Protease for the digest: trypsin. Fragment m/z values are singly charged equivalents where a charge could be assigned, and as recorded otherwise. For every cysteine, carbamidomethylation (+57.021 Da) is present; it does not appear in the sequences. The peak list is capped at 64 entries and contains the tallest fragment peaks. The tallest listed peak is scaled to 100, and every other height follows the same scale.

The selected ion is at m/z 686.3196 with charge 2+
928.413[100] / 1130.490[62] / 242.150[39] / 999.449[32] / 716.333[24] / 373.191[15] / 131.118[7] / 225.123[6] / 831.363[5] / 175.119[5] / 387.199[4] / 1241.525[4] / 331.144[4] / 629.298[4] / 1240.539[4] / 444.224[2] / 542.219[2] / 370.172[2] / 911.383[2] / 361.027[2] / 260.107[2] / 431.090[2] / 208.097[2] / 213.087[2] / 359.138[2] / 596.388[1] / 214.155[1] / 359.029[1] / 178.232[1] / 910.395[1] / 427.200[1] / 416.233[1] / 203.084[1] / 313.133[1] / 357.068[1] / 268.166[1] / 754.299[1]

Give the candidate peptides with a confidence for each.
IQMAPDSGGQPDR (confident)

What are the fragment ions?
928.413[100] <y9> / 1130.490[62] <y11> / 242.150[39] <b2> / 999.449[32] <y10> / 716.333[24] <y7> / 373.191[15] <b3> / 131.118[7] <none> / 225.123[6] <b2-NH3> / 831.363[5] <y8> / 175.119[5] <y1> / 387.199[4] <y3> / 1241.525[4] <y12-NH3> / 331.144[4] <int QMA> / 629.298[4] <y6> / 1240.539[4] <y12-H2O> / 444.224[2] <b4> / 542.219[2] <int PDSGGQ> / 370.172[2] <y3-NH3> / 911.383[2] <y9-NH3> / 361.027[2] <none> / 260.107[2] <int QM> / 431.090[2] <none> / 208.097[2] <none> / 213.087[2] <int PD> / 359.138[2] <none> / 596.388[1] <none> / 214.155[1] <a2> / 359.029[1] <none> / 178.232[1] <none> / 910.395[1] <y9-H2O> / 427.200[1] <b4-NH3> / 416.233[1] <a4> / 203.084[1] <int MA> / 313.133[1] <none> / 357.068[1] <none> / 268.166[1] <none> / 754.299[1] <none>

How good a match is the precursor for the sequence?
Theoretical m/z = 686.3197, thus error = -0.2 ppm.